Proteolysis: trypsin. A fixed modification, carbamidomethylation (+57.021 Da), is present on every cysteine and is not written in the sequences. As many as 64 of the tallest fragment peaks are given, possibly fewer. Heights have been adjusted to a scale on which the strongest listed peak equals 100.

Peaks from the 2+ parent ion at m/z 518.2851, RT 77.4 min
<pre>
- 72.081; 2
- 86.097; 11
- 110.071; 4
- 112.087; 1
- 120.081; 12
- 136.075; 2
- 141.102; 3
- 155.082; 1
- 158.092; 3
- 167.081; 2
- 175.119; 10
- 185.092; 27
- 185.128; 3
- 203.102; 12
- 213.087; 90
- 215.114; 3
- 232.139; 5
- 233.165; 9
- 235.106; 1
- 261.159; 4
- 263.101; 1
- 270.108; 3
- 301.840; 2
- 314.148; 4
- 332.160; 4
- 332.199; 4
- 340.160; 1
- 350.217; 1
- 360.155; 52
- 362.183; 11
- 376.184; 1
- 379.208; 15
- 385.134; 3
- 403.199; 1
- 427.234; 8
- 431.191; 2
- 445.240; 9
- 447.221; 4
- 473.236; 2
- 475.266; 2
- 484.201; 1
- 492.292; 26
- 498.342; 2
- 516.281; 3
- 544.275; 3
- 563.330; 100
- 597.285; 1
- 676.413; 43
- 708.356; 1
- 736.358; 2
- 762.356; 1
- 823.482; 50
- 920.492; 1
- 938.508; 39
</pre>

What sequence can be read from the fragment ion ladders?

The precursor at m/z 518.2851, charge 2+, has a neutral mass of 1034.556 Da.

y series, read from the C-terminus, beginning at water plus a proton (19.018):
y1 175.119: +156.101 = R
y2 232.139: +57.020 = G
y3 379.208: +147.069 = F
y4 492.292: +113.084 = L/I
y5 563.330: +71.038 = A
y6 676.413: +113.083 = L/I
y7 823.482: +147.069 = F
y8 938.508: +115.026 = D
From the final y ion to the whole peptide (MH+): 97.05 = P

Stepping through the b ions from the N-terminus, beginning from a proton (1.007):
b2 213.087: +212.080 = a gap (could be D + P, in either order)
b3 360.155: +147.068 = F
b4 473.236: +113.081 = L/I
b5 544.275: +71.039 = A

The peptide assignment is PDFIAIFGR, for which the calculated mass is 1034.555 Da. The masses do not tell L from I, so that choice is not read from the ladders.

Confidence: very strong, 99%
What each peak is: 175.119 y1 | 232.139 y2 | 379.208 y3 | 492.292 y4 | 563.330 y5 | 676.413 y6 | 823.482 y7 | 938.508 y8 | 213.087 b2 | 360.155 b3 | 473.236 b4 | 544.275 b5 | 158.092 y1-NH3 | 215.114 y2-NH3 | 362.183 y3-NH3 | 475.266 y4-NH3 | 920.492 y8-H2O | 185.092 a2 | 332.160 a3 | 516.281 a5 | 185.128 internal-IA | 233.165 internal-FI-CO | 235.106 internal-DF-CO | 261.159 internal-FI | 263.101 internal-DF | 332.199 internal-FIA | 376.184 internal-DFI | 447.221 internal-DFIA | 86.097 imm. L/I | 112.087 imm. R-NH3 | 120.081 imm. F